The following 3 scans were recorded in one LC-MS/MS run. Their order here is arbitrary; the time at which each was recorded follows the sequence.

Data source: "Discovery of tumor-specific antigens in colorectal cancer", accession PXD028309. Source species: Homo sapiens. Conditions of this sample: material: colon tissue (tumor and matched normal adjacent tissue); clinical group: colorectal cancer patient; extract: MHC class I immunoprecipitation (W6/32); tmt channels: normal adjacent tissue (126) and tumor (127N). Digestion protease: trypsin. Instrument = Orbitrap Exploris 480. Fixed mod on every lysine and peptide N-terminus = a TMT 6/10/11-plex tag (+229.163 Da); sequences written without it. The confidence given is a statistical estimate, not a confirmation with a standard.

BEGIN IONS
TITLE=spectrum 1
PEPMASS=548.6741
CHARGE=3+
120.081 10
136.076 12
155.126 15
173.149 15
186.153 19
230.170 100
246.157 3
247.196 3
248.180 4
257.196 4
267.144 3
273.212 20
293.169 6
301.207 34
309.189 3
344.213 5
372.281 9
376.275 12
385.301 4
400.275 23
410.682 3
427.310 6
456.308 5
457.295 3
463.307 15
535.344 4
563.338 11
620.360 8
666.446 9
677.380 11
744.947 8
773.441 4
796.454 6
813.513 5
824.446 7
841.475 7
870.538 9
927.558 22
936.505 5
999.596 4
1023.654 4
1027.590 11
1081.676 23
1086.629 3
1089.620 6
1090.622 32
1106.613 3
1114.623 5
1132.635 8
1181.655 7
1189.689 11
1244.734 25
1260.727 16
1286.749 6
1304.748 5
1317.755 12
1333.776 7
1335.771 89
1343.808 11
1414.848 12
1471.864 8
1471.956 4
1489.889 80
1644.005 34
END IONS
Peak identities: 120.081 is Imm-F | 136.076 is Imm-Y | 230.170 is cleaved tag | 273.212 is a(1) | 301.207 is b(1) | 372.281 is a(2) | 376.275 is y(1) | 400.275 is b(2) | 463.307 is y(2) | 535.344 is a(3) | 563.338 is b(3) | 620.360 is b(4) | 677.380 is b(5) | 796.454 is a(6) | 824.446 is b(6) | 1081.676 is y(6) | 1244.734 is y(7) | 1343.808 is y(8) | 1644.005 is parent
Best match: AVYGGFKSK
Match probability: 99%
RT: 62.2 min

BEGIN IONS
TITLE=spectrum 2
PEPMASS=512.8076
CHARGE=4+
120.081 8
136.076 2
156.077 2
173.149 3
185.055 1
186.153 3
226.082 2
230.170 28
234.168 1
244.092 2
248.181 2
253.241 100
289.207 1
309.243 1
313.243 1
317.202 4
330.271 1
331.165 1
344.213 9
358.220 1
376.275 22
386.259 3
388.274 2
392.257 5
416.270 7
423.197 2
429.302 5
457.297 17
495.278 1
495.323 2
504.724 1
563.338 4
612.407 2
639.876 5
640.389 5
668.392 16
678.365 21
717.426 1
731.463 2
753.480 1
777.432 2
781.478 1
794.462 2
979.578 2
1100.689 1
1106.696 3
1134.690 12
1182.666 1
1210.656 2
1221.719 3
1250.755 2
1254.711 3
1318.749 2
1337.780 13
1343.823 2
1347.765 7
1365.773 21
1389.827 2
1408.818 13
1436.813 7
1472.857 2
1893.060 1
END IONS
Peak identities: 120.081 is Imm-F | 230.170 is cleaved tag | 289.207 is a(1) | 317.202 is b(1) | 376.275 is y(1) | 388.274 is a(2) | 416.270 is b(2) | 495.323 is y(2)-18 | 563.338 is b(3) | 612.407 is y(3) | 639.876 is b(8)(2+) | 678.365 is b(4) | 777.432 is b(5) | 1106.696 is a(6) | 1134.690 is b(6) | 1221.719 is b(7) | 1337.780 is a(9) | 1347.765 is b(9)-18 | 1365.773 is b(9) | 1408.818 is a(10) | 1436.813 is b(10)
Best match: SVFDVKSGSAVHK
Match probability: 99%
RT: 66.8 min

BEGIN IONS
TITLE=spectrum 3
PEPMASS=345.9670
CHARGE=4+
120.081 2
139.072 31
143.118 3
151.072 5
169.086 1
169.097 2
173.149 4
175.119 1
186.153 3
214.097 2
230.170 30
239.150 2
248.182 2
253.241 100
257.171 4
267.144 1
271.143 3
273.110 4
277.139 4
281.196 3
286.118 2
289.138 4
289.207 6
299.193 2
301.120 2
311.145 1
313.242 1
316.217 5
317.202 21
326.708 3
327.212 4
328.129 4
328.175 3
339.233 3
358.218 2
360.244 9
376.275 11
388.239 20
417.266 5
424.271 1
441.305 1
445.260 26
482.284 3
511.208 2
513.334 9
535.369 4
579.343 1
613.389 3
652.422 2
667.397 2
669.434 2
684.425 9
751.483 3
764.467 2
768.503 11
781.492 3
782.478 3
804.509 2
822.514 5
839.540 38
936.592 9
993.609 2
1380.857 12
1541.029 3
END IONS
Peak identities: 230.170 is cleaved tag | 257.171 is y(2)(2+) | 289.207 is a(1) | 317.202 is b(1) | 326.708 is y(3)-17(2+) | 327.212 is int(AVR) | 360.244 is a(2) | 376.275 is y(1) | 388.239 is b(2) | 417.266 is a(3) | 445.260 is b(3) | 513.334 is y(2) | 669.434 is y(3) | 751.483 is y(4)-17 | 768.503 is y(4) | 822.514 is y(5)-17 | 839.540 is y(5) | 936.592 is y(6) | 993.609 is y(7)
Best match: SAGPAVRHK
Match probability: 99%
RT: 20.2 min